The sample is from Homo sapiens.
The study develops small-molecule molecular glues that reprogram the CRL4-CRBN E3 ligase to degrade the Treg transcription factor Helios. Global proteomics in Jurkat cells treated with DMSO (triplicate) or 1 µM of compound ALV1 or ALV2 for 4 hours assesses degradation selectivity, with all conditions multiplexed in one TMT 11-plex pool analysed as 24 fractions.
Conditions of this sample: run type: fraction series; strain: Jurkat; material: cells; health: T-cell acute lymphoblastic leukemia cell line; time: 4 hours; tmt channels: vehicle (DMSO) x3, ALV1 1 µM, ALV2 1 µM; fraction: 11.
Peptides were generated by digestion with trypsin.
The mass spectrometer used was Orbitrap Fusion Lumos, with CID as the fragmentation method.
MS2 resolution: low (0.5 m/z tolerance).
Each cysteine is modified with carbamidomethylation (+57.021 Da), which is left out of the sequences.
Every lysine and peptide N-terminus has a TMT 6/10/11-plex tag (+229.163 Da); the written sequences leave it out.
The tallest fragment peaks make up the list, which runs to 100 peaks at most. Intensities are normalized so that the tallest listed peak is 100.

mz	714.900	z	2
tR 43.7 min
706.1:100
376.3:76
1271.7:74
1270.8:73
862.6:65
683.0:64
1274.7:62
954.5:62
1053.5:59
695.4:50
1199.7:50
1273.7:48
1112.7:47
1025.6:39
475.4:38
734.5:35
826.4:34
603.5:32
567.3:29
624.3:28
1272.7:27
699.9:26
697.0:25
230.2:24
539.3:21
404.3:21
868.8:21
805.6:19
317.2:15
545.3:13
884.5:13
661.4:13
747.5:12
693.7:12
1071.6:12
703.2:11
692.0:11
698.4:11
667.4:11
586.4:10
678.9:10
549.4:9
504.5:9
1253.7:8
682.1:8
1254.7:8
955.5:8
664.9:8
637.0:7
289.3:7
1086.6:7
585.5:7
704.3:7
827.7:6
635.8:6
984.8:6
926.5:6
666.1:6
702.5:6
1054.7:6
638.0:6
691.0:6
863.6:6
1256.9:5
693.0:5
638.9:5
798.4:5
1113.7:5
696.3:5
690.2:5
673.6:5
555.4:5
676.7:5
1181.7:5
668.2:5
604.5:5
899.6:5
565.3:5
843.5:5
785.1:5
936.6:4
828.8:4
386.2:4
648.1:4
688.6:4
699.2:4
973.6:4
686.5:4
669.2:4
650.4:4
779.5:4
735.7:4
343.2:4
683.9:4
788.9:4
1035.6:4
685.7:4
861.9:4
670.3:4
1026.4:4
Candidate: SSYGAMQVK
Match confidence: confident, 99%
Formula: C57[13C]8H107N13[15N]2O18S
Share of listed intensity explained: 51%
Backbone bonds with an ion: 8 of 8
Residues whose order the peaks leave open: none
Fragment assignments:
289.3 a1
317.2 b1
376.3 y1 or a2
386.2 b2-H2O
404.3 b2
475.4 y2
539.3 a3
549.4 b3-H2O
567.3 b3
585.5 y3-H2O
586.4 y3-NH3
603.5 y3
604.5 y3 iso1
624.3 b4
667.4 a5
695.4 b5
696.3 b5 iso1
706.1 precursor-H2O^2
734.5 y4
798.4 a6
805.6 y5
826.4 b6
862.6 y6
863.6 y6 iso1
926.5 a7
954.5 b7
955.5 b7 iso1
1025.6 y7
1026.4 y7 iso1
1035.6 b8-H2O
1053.5 b8
1054.7 b8 iso1
1112.7 y8
1113.7 y8 iso1